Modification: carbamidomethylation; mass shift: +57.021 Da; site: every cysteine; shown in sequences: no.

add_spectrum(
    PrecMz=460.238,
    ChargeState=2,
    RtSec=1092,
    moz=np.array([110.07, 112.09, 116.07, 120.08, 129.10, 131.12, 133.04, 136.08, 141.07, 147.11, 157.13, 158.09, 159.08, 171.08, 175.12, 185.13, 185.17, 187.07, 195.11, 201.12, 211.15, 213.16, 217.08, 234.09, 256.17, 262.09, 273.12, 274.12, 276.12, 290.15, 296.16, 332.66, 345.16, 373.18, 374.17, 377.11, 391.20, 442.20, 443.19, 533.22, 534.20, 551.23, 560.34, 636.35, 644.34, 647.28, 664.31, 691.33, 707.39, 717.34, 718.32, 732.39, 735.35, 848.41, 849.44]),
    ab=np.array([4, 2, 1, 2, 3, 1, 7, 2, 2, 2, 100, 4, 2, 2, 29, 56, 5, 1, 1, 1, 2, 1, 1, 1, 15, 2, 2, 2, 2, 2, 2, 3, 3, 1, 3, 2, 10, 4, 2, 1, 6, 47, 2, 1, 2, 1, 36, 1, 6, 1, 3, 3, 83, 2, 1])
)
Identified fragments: 112.09 = Imm-R-17, 133.04 = Imm-C(cam), 157.13 = a2, 158.09 = y1-17, 175.12 = y1, 185.13 = b2, 217.08 = internal TD, 234.09 = internal CT-28, 256.17 = b3, 262.09 = internal CT, 273.12 = y2-17, 274.12 = internal LC, 276.12 = y4^2+, 290.15 = y2, 332.66 = y5^2+, 345.16 = internal ALC, 373.18 = y3-18, 374.17 = y3-17, 377.11 = internal CTD, 391.20 = y3, 533.22 = y4-18, 534.20 = y4-17, 551.23 = y4, 647.28 = y5-17, 664.31 = y5, 717.34 = y6-18, 718.32 = y6-17, 735.35 = y6
Ranking:
  ALALCTDR, 99%
Modified residues: only the fixed ones | Molecular formula: C37H66N12O13S | Calculated mass: 918.4593 Da | Matched intensity: 88% | Backbone bonds with an ion: 6 of 7 | From protein: Triacylglycerol hydrolase DDHD2 (DDHD2, O94830) | Residues: 415-422 | Protein's organism: Homo sapiens | Neutral mass: 918.461 Da

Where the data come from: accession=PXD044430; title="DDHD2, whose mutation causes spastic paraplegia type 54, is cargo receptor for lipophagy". The specimen is from Homo sapiens. Experimental condition: strain: 293T; material: cell lysate; genotype: FLAG-DDHD2 overexpression; treatment: oleic acid; extract: anti-FLAG immunoprecipitation. Proteins were proteolysed with trypsin. MS instrument: Orbitrap Fusion Lumos | fragmentation: HCD.